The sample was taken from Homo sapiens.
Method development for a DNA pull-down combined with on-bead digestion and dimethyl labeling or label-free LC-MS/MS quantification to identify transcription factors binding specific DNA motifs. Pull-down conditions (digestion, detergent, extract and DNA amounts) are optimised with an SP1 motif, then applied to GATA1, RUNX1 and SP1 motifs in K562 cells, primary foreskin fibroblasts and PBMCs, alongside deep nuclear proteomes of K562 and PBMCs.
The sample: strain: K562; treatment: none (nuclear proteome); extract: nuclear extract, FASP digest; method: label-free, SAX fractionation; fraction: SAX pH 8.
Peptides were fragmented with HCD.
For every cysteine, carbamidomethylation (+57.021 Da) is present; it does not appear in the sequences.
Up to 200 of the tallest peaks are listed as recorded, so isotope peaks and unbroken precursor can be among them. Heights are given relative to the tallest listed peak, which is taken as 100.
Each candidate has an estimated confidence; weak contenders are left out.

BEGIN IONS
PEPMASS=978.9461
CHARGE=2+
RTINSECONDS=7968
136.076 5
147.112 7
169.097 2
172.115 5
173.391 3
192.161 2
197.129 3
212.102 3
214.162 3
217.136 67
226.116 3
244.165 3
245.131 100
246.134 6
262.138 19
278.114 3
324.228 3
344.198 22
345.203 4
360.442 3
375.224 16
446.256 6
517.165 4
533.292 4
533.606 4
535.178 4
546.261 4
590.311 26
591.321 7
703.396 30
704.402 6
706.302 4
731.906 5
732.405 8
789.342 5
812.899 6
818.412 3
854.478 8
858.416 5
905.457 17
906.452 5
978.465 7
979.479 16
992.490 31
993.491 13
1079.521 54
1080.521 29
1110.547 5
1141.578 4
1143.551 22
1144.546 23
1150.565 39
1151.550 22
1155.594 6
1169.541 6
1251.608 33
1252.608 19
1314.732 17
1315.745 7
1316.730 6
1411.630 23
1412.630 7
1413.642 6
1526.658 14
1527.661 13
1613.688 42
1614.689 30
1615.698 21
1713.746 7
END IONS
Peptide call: MLVSDCTASSSDLGSAIDK (confidence 99%)
Mods: only the fixed ones
Molecular formula: C78H133N21O33S2
Precursor mass error: -2.0 ppm
Intensity explained: 74%
Backbone bonds with an ion: 17 of 18
Protein's organism: Homo sapiens
Neutral mass: 1955.878 Da
Ion assignments: y1 = 147.11, y2 = 262.14, y3 = 375.22, y4 = 446.26, y5 = 533.29, y6 = 590.31, y7 = 703.40, y8 = 818.41, y9 = 905.46, y10 = 992.49, y11 = 1079.52, y12 = 1150.57, y13 = 1251.61, y14 = 1411.63, y15 = 1526.66, y16 = 1613.69, b2 = 245.13, b3 = 344.20, b5 = 546.26, a2 = 217.14, b2 M+1 = 246.13, b3 M+1 = 345.20, y7 M+1 = 704.40, y10 M+1 = 993.49, y11 M+1 = 1080.52, y13 M+1 = 1252.61, y14 M+1 = 1412.63, y14 M+2 = 1413.64, y15 M+1 = 1527.66, y16 M+1 = 1614.69, y16 M+2 = 1615.70